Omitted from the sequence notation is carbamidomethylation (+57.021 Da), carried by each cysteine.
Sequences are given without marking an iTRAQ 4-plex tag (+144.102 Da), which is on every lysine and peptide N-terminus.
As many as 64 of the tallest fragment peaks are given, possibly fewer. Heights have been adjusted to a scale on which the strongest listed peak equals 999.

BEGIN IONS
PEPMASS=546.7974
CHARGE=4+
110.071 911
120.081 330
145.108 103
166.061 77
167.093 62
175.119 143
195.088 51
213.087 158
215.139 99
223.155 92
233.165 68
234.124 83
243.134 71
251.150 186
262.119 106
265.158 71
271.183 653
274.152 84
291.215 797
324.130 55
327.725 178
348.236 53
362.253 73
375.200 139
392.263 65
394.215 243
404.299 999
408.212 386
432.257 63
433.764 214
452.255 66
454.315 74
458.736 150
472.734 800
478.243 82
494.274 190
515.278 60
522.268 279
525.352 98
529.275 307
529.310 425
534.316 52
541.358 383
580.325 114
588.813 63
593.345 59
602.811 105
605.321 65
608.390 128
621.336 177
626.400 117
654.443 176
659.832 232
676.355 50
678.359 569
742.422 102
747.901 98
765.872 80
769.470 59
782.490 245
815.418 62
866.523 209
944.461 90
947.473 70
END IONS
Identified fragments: 291.22 y_1, 404.30 y_2, 541.36 y_3, 271.18 y_3^2, 654.44 y_4, 327.73 y_4^2, 769.47 y_5, 866.52 y_6, 433.76 y_6^2, 274.15 b_1, 375.20 b_2, 522.27 b_3, 621.34 b_4, 678.36 b_5, 815.42 b_6, 408.21 b_6^2, 944.46 b_7, 472.73 b_7^2, 529.28 b_8^2, 602.81 b_9^2, 659.83 b_10^2, 765.87 b_12^2, 494.27 a_3, 593.35 a_4, 167.09 int. GH-CO, 195.09 int. GH, 213.09 int. PD, 215.14 int. EL-CO, 223.16 int. IH-CO, 234.12 int. FN-CO, 243.13 int. EL, 251.15 int. IH, 262.12 int. FN, 324.13 int. GHE, 110.07 immonium H, 120.08 immonium F, 145.11 whole tag
Top candidate: ETFVGHELFNPDIHLK (prob. 0.99)
PTMs: only the fixed ones; Monoisotopic mass: 2183.1619 Da; Bond coverage: 15 of 15; Organism: Mus musculus; Measured neutral mass: 2183.160 Da; Stretches of unproven order: none

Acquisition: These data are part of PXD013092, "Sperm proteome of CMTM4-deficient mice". Sample from Mus musculus. Sample details: material: sperm; itraq mix: Cmtm4 knockout and wild type. Protease for the digest: trypsin. Source instrument: Q Exactive.